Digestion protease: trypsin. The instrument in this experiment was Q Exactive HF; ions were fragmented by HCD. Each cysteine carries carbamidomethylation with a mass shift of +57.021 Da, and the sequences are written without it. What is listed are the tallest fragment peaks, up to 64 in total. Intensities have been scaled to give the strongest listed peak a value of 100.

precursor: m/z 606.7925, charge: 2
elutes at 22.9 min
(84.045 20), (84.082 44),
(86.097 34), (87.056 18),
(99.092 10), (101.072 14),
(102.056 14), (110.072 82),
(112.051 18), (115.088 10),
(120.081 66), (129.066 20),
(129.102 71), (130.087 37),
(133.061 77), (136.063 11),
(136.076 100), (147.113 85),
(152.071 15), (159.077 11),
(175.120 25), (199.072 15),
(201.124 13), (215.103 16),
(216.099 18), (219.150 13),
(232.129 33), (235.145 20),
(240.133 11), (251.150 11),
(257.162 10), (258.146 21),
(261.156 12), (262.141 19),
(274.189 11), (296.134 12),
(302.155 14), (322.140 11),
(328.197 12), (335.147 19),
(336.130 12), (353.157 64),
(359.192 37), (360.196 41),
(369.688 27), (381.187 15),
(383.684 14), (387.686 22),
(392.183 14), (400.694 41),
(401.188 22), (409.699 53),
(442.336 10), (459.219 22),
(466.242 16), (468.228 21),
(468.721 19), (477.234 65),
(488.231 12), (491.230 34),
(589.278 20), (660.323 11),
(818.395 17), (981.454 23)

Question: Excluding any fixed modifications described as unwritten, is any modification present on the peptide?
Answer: No, there is none to report.

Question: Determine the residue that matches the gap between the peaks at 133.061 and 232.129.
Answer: The spacing of 99.068 matches valine (V), whose residue mass is 99.068.

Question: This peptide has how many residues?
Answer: It contains 11 residues.

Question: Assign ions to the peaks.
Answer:
- y1, 133.061
- y2, 232.129
- b2, 216.099
- b3, 353.157
- b4, 466.242
- b6, 660.323
- b7 2+, 381.187
- b8, 818.395
- b8 2+, 409.699
- b9, 981.454
- b9 2+, 491.230
- y2-NH3, 215.103
- b2-NH3, 199.072
- b3-H2O, 335.147
- b3-NH3, 336.130
- b8-H2O 2+, 400.694
- b8-NH3 2+, 401.188
- internal-TG, 159.077
- internal-HI, 251.150
- internal-GHT, 296.134
- internal-TGY, 322.140
- imm. L/I, 86.097
- imm. N, 87.056
- imm. H, 110.072
- imm. Y, 136.076

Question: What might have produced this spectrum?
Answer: TNHIGHTGYVN [high, 99%]

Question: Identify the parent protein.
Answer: Small ribosomal subunit protein RACK1 (rack-1, Q21215, Caenorhabditis elegans), residues 192 to 202.

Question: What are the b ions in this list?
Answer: b2, b3, b4, b6, b7, b8 and b9.

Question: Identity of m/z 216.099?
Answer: The identity of the m/z 216.099 peak is b2: the first 2 residues (TN), charge 1+.